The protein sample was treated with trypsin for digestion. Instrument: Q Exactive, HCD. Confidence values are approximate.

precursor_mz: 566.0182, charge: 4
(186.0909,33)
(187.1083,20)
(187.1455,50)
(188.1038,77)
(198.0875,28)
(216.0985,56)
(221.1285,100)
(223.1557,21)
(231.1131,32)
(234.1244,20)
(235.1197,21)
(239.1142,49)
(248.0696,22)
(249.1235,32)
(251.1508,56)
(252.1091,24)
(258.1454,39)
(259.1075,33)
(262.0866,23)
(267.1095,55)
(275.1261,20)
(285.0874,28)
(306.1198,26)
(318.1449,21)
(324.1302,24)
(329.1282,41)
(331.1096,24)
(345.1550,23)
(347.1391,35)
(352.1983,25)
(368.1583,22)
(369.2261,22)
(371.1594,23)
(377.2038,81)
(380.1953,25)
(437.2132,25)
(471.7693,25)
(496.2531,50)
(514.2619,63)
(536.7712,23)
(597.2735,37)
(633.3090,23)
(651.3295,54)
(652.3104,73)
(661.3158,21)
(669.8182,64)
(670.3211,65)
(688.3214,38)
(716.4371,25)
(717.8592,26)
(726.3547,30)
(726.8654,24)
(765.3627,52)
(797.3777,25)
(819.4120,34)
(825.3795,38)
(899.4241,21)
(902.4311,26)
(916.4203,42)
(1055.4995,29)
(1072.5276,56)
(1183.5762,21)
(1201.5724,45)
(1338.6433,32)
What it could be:
  NTFTC[+57.0215]SVLHEGLHNHHTEK (99%)
Modified residues: carbamidomethylation on C5
Explained intensity: 67%
Bonds covered: 12 of 18
Specificity: one end was not made by the enzyme
Residues whose order the peaks leave open: N1-T2, F3-T4, S6-V7, G11-L12, T17-K19
Annotation:
(186.0909,33) = ?
(187.1083,20) = int. SV
(187.1455,50) = ?
(188.1038,77) = a2
(198.0875,28) = b2-H2O
(216.0985,56) = b2
(221.1285,100) = ?
(223.1557,21) = int. LH-CO
(231.1131,32) = ?
(234.1244,20) = ?
(235.1197,21) = ?
(239.1142,49) = int. HT
(248.0696,22) = int. C[+57.0215]S
(249.1235,32) = y4-NH3++
(251.1508,56) = int. LH
(252.1091,24) = int. HN
(258.1454,39) = y2-H2O
(259.1075,33) = ?
(262.0866,23) = int. TC[+57.0215]
(267.1095,55) = int. HE
(275.1261,20) = int. HH
(285.0874,28) = ?
(306.1198,26) = int. HEG-H2O
(318.1449,21) = ?
(324.1302,24) = int. HEG
(329.1282,41) = int. C[+57.0215]SV-H2O
(331.1096,24) = ?
(345.1550,23) = b3-H2O
(347.1391,35) = int. C[+57.0215]SV
(352.1983,25) = ?
(368.1583,22) = int. HTE
(369.2261,22) = ?
(371.1594,23) = ?
(377.2038,81) = y3
(380.1953,25) = int. LHE
(437.2132,25) = int. LHEG
(471.7693,25) = ?
(496.2531,50) = y4-H2O
(514.2619,63) = y4
(536.7712,23) = y9++
(597.2735,37) = ?
(633.3090,23) = y5-H2O
(651.3295,54) = y5
(652.3104,73) = ?
(661.3158,21) = y11-NH3++
(669.8182,64) = y11++
(670.3211,65) = y11++ 13C
(688.3214,38) = ?
(716.4371,25) = ?
(717.8592,26) = y12-NH3++
(726.3547,30) = y12++
(726.8654,24) = ?
(765.3627,52) = y6
(797.3777,25) = ?
(819.4120,34) = y14++
(825.3795,38) = ?
(899.4241,21) = y15++
(902.4311,26) = y7
(916.4203,42) = ?
(1055.4995,29) = y9-NH3
(1072.5276,56) = y9
(1183.5762,21) = y10-H2O
(1201.5724,45) = y10
(1338.6433,32) = y11